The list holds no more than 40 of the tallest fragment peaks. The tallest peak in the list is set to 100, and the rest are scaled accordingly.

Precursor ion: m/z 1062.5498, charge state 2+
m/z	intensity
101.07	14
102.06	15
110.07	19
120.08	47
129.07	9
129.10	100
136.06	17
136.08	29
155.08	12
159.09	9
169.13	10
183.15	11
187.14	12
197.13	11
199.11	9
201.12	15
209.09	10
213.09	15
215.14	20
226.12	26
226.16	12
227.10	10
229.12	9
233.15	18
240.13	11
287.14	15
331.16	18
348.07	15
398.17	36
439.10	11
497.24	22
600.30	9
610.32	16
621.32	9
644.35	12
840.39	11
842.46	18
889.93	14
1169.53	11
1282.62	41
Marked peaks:
- 233.15: y2 +TI
- 842.46: y8
- 1169.53: b11
- 1282.62: b12 +L
- 840.39: b16^2+
- 889.93: b17^2+ +V
- 215.14: y2-H2O
- 398.17: internal-PDGQ
- 497.24: internal-PDGQV
- 610.32: internal-PDGQVI
- 101.07: Imm-Q
- 102.06: Imm-E
- 136.08: Imm-Y
Proposed peptide: ASSSSLEKSYELPDGQVITI (probable)
Modified residues: none
Molecular formula: C92H150N22O35
Share of listed intensity explained: 36%
Cleavages seen: 5 of 19
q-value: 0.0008

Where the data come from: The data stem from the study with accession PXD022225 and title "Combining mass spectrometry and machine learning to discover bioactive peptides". Sample from Mus musculus. Experimental condition: material: brain; strain: C57BL/KS; genotype: Lepr db/+; health: lean control; time: age 15 weeks. Digestion enzyme: none used. Fragmentation | HCD.